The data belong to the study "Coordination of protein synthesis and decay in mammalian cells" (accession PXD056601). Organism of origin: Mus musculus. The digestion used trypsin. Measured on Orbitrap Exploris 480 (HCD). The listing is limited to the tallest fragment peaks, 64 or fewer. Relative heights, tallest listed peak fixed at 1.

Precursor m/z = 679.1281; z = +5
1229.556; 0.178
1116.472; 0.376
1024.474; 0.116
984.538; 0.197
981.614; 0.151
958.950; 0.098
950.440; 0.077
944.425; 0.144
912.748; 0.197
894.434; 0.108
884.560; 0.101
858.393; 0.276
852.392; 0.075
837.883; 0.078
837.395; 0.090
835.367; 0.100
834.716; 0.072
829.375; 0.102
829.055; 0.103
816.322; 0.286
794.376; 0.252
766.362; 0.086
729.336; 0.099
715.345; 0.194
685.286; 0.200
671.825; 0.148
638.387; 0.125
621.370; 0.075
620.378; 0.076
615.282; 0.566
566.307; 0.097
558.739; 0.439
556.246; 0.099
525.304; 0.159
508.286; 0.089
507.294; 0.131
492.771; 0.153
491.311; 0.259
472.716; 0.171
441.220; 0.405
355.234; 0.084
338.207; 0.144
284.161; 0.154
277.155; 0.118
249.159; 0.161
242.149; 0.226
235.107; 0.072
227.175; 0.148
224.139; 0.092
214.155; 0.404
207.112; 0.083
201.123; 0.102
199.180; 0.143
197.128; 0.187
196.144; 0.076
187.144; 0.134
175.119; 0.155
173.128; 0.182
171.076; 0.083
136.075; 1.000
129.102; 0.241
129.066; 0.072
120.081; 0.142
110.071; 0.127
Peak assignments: {"175.119": "y1", "441.220": "y3", "556.246": "y4", "685.286": "y5", "816.322": "y6", "944.425": "y7", "472.716": "y7(2+)", "1116.472": "y9", "558.739": "y9(2+)", "1229.556": "y10", "615.282": "y10(2+)", "671.825": "y11(2+)", "715.345": "y12(2+)", "794.376": "y14(2+)", "894.434": "y16(2+)", "958.950": "y17(2+)", "1024.474": "y18(2+)", "834.716": "y22(3+)", "858.393": "y23(3+)", "912.748": "y24(3+)", "950.440": "y25(3+)", "242.149": "b2", "355.234": "b3", "224.139": "b2-18", "338.207": "b3-17", "525.304": "b5-18", "638.387": "b6-18", "837.395": "b15-18(2+)", "837.883": "b15-17(2+)", "214.155": "a2", "173.128": "int(IS-28)", "199.180": "int(II-28)", "201.123": "int(IS)", "207.112": "int(YA-28)", "227.175": "int(II)", "235.107": "int(YA)", "249.159": "int(LY-28)", "277.155": "int(LY)", "110.071": "imm H", "136.075": "imm Y"}
First choice: QIISTLYAETSHMESLGTSILGDKMEDHER, probability 99%
PTMs: none
Protein: Versican core protein (Vcan, Q62059)
Species: Mus musculus
Observed mass: 3390.604 Da
Order not shown by the fragments: Q1-I2, S4-T5, E9-H12, S15-L16, G17-T18, G22-D23, H28-E29